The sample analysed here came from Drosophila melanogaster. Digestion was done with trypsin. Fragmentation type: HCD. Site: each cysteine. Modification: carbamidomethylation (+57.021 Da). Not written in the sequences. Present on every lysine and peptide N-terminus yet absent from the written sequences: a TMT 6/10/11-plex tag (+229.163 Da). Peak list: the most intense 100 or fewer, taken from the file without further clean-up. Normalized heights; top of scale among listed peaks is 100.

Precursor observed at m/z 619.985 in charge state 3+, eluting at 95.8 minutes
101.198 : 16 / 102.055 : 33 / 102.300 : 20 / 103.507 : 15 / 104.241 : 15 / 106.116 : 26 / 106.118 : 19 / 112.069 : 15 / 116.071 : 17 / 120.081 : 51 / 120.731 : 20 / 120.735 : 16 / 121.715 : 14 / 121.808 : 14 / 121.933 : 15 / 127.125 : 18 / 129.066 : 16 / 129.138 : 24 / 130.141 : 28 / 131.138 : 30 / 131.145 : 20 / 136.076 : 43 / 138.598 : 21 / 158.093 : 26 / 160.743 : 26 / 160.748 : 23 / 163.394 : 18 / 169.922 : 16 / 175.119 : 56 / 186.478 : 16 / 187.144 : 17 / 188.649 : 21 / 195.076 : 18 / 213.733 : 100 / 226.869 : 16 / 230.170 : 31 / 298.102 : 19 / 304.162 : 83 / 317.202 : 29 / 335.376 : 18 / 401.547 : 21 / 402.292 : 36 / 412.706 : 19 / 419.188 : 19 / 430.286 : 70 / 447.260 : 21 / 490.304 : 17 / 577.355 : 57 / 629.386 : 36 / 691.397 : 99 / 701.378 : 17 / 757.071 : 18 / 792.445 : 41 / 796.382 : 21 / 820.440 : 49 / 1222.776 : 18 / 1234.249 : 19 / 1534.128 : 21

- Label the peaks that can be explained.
  175.12 [y1], 304.16 [y2], 419.19 [y3], 796.38 [y6], 317.20 [b1], 430.29 [b2], 577.36 [b3], 691.40 [b4], 820.44 [b5], 158.09 [y1-NH3], 402.29 [a2], 792.45 [a5], 102.06 [imm(E)], 120.08 [imm(F)], 136.08 [imm(Y)], 230.17 [whole tag], 127.13 [reporter ion], 129.14 [reporter ion], 130.14 [reporter ion], 131.14 [reporter ion], 131.15 [reporter ion]

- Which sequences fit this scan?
  SLFNEIETLYDER [99%]

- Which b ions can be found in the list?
  b1, b2, b3, b4 and b5.

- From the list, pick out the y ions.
  y1, y2, y3 and y6.

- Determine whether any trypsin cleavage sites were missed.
  No missed sites.